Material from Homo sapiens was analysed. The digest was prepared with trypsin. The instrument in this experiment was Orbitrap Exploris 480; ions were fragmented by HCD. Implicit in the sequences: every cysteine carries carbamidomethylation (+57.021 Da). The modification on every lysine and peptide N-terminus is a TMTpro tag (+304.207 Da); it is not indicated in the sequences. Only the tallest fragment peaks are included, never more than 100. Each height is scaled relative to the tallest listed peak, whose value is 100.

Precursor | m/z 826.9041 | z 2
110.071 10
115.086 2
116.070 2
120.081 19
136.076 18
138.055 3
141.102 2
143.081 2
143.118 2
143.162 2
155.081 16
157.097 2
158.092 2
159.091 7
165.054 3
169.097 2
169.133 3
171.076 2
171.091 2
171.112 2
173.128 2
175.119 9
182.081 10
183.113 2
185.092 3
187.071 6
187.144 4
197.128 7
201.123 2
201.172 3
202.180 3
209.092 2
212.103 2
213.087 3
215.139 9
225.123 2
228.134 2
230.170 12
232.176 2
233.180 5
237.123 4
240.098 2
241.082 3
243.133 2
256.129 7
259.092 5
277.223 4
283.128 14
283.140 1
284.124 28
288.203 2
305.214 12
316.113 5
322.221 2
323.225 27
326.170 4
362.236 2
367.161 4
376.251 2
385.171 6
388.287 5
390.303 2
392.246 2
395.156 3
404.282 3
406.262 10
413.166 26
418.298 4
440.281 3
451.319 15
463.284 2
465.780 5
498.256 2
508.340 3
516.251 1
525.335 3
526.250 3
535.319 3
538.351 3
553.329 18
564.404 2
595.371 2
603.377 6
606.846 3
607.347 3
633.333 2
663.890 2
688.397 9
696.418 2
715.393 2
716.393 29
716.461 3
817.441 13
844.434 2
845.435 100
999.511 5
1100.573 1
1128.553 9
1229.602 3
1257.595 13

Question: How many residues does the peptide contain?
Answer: Residues: 11.

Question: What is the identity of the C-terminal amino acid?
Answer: Tyrosine, symbol Y.

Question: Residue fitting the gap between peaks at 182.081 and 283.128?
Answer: The spacing of 101.047 matches threonine (T), whose residue mass is 101.048.

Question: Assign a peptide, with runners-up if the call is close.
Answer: TFYEPGEEITY - confident

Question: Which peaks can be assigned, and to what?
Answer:
ion	m/z
F immonium	120.08
Y immonium	136.08
y1	182.08
y2	283.13
int. EPG	284.12
whole tag	305.21
int. GEE	316.11
b1	406.26
int. EPGE	413.17
a2	525.34
int. PGEEI	526.25
b2-H2O	535.32
b2	553.33
a3	688.40
b3	716.39
a4	817.44
b4	845.44
b6	999.51
b7	1128.55
a8	1229.60
b8	1257.60

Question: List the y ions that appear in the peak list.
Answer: y1 and y2.

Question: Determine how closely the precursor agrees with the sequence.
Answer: Expected m/z 826.9044; deviation -0.3 ppm.